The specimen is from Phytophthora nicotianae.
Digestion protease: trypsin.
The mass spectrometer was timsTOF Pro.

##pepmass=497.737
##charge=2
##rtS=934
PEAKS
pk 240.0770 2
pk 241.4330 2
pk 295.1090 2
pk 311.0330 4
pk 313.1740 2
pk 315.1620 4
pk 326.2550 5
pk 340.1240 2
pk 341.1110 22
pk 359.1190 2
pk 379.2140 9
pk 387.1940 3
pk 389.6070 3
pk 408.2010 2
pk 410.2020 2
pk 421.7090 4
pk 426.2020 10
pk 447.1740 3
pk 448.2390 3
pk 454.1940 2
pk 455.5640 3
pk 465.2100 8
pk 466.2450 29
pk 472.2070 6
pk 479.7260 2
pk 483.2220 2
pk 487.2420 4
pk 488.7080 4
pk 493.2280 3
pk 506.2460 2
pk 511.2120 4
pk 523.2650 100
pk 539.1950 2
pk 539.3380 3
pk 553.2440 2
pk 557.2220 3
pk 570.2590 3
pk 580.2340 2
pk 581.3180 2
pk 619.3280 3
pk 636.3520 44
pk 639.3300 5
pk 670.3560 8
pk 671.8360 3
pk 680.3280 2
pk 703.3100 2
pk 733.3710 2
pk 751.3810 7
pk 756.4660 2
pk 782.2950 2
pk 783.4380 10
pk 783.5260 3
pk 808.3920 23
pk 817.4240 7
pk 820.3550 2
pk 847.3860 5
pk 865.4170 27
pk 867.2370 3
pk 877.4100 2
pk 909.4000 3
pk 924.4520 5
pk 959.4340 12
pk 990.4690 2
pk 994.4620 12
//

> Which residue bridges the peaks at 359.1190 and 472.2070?
Between the peaks lies a gap of 113.0880, matching leucine or isoleucine (L/I), for which the residue mass is 113.0841.

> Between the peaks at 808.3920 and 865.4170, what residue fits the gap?
With a residue mass of 57.0215, glycine (G) matches the gap of 57.0250.

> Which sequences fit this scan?
Q[Deamidated]GGDLGSFGR
How sure: secure

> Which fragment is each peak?
y3 379.2140; y4 466.2450; y5 523.2650; y6 636.3520; y7 751.3810; y8 808.3920; y9 865.4170; b4 359.1190; b5 472.2070; b9 820.3550; y4-H2O 448.2390; y5-NH3 506.2460; y6-NH3 619.3280; y7-H2O 733.3710; b4-H2O 341.1110; b5-H2O 454.1940; b6-H2O 511.2120; p 994.4620

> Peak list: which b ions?
b4, b5 and b9.

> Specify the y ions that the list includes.
y3, y4, y5, y6, y7, y8 and y9.

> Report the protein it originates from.
Peptidyl-prolyl cis-trans isomerase (L914_10461, W2N6T0), residues 81 to 90; it is shared, with other genes numbering 2.